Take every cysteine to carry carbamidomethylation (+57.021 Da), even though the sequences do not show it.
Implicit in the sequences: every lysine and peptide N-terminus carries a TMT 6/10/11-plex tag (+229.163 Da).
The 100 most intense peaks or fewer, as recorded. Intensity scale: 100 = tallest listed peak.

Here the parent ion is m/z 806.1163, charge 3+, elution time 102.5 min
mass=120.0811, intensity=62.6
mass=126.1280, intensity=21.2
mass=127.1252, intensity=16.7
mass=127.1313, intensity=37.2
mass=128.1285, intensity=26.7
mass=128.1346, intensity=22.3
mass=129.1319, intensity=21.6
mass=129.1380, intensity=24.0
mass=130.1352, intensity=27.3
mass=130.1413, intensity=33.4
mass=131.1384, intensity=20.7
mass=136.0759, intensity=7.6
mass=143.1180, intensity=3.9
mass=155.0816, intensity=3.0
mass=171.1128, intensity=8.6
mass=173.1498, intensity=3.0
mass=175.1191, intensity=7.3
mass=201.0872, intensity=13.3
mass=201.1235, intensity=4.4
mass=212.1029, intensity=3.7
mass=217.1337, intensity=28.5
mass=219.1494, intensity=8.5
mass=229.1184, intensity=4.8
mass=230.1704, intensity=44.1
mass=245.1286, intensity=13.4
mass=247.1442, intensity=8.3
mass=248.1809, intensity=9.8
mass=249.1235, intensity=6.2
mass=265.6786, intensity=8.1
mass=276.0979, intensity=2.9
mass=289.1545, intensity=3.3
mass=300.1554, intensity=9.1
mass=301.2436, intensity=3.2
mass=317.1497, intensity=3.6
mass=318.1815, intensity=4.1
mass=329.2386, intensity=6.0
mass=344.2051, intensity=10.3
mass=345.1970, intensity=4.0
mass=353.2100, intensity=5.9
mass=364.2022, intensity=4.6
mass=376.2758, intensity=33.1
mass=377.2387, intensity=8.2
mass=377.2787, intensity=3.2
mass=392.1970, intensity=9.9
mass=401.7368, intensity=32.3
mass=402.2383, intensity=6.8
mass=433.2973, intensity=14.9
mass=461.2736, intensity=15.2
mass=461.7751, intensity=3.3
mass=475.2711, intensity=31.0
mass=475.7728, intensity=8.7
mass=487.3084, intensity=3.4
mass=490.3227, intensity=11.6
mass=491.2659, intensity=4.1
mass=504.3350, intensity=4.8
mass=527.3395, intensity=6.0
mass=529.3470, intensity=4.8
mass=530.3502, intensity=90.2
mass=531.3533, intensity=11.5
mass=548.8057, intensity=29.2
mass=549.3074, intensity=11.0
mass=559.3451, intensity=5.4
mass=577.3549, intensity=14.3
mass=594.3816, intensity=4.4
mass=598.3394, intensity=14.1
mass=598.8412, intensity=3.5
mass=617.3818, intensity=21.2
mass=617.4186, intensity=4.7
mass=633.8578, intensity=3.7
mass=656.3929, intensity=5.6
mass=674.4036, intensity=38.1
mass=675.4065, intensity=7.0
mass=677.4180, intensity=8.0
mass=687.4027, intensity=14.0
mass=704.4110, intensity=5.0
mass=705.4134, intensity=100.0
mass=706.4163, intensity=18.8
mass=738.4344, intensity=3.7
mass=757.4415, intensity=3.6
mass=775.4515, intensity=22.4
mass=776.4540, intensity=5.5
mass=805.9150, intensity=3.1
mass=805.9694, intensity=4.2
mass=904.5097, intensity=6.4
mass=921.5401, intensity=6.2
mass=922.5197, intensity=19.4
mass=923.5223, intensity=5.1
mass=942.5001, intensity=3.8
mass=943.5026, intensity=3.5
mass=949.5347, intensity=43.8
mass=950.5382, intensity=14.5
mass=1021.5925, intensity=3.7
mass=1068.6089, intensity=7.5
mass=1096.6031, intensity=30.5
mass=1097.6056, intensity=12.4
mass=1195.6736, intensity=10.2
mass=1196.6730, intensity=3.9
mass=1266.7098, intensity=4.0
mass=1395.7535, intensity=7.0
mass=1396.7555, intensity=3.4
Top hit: FLSQPFFVAEVFTGSPGK - near certain, 99%
Modified residues: only the fixed ones | Precursor error: +1.1 ppm | Share of listed intensity explained: 80% | Bond coverage: 16 of 17 | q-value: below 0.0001 | Organism: Synechococcus elongatus | Neutral mass: 2415.327 Da
Peak identities: 120.0811: imm F | 126.1280: tag reporter | 127.1252: tag reporter | 127.1313: tag reporter | 128.1285: tag reporter | 128.1346: tag reporter | 129.1319: tag reporter | 129.1380: tag reporter | 130.1352: tag reporter | 130.1413: tag reporter | 131.1384: tag reporter | 143.1180: internal VA-CO | 155.0816: internal PG | 171.1128: internal VA | 201.0872: internal AE | 201.1235: internal LS | 217.1337: internal PF-CO | 219.1494: internal FV-CO | 229.1184: internal EV | 230.1704: cleaved tag | 245.1286: internal PF | 247.1442: internal FV | 249.1235: internal FT | 265.6786: y3^2 | 300.1554: internal VAE | 318.1815: internal FVA | 376.2758: y1 | 377.2387: b1 | 377.2787: y1 M+1 | 392.1970: internal PFF | 433.2973: y2 | 490.3227: b2 | 491.2659: internal PFFV | 530.3502: y3 | 531.3533: y3 M+1 | 559.3451: b3-H2O | 577.3549: b3 | 617.3818: y4 | 656.3929: y5-H2O | 674.4036: y5 | 675.4065: y5 M+1 | 677.4180: a4 | 687.4027: b4-H2O | 705.4134: b4 | 706.4163: b4 M+1 | 757.4415: y6-H2O | 775.4515: y6 | 776.4540: y6 M+1 | 904.5097: y7-H2O | 921.5401: a6 | 922.5197: y7 | 923.5223: y7 M+1 | 949.5347: b6 | 950.5382: b6 M+1 | 1021.5925: y8 | 1068.6089: a7 | 1096.6031: b7 | 1097.6056: b7 M+1 | 1195.6736: b8 | 1196.6730: b8 M+1 | 1266.7098: b9 | 1395.7535: b10 | 1396.7555: b10 M+1

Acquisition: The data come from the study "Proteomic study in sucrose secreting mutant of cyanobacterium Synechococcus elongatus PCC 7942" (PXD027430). The sample analysed here came from Synechococcus elongatus PCC 7942 = FACHB-805. Digestion: trypsin. Data acquired on Q Exactive HF.